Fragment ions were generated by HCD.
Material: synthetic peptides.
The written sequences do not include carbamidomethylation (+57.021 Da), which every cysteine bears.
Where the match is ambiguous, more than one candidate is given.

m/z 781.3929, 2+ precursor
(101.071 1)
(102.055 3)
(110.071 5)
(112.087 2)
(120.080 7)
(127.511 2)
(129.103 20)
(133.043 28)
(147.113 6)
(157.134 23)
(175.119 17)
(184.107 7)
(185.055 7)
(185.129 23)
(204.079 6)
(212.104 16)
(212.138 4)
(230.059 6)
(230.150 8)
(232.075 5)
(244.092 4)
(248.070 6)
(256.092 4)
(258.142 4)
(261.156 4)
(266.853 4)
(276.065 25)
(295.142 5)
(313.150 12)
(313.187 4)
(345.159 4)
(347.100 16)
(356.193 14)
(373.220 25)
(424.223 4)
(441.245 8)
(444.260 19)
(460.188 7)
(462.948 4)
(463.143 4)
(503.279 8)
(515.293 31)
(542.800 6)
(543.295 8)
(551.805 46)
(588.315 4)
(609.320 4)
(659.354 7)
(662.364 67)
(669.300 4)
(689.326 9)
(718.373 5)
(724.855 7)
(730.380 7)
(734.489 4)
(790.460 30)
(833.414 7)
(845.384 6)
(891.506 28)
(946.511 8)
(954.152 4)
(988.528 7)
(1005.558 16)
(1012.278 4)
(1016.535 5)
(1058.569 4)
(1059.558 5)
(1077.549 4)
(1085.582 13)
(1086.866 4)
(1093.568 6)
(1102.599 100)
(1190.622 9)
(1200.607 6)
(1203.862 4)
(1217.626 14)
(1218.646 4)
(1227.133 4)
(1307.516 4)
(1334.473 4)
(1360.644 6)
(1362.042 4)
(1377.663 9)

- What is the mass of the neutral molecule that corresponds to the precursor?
  1560.771 Da, i.e. (m/z − 1.00728) × 2.

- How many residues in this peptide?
  Its length is 14 residues.

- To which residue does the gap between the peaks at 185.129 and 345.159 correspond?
  They sit 160.030 apart, and that matches cysteine (C) with carbamidomethylation (residue mass 160.031).

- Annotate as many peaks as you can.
  175.119 → y1
373.220 → y3
444.260 → y4
515.293 → y5
662.364 → y6
790.460 → y7
891.506 → y8
1005.558 → y9
503.279 → y9²⁺
1102.599 → y10
551.805 → y10²⁺
1217.626 → y11
609.320 → y11²⁺
1377.663 → y12
689.326 → y12²⁺
724.855 → y13²⁺
185.129 → b2
345.159 → b3
460.188 → b4
356.193 → y3-NH3
988.528 → y9-NH3
1085.582 → y10-NH3
542.800 → y10-H2O²⁺
543.295 → y10-NH3²⁺
1200.607 → y11-NH3
1360.644 → y12-NH3
157.134 → a2
184.107 → internal PN-CO
204.079 → internal AC-CO
212.104 → internal PN
212.138 → internal TK-H2O
230.150 → internal TK
232.075 → internal AC
248.070 → internal CD-CO
276.065 → internal CD
295.142 → internal PNT-H2O
313.150 → internal PNT
347.100 → internal ACD
441.245 → internal PNTK
588.315 → internal PNTKF
659.354 → internal PNTKFA
112.087 → imm. R-NH3
120.080 → imm. F
133.043 → imm. C(cam)

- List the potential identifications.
  LACDPNTKFAAPTR
Assignment confidence: 99%

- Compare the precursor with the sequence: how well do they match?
  Theory gives m/z 781.3932; the error is then -0.4 ppm.

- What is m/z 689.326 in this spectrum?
  The peak at m/z 689.326 is assigned to y12²⁺, which represents the last 12 residues (CDPNTKFAAPTR), charge 2+.

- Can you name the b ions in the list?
  b2, b3 and b4.

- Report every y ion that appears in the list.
  y1, y3, y4, y5, y6, y7, y8, y9, y10, y11, y12 and y13.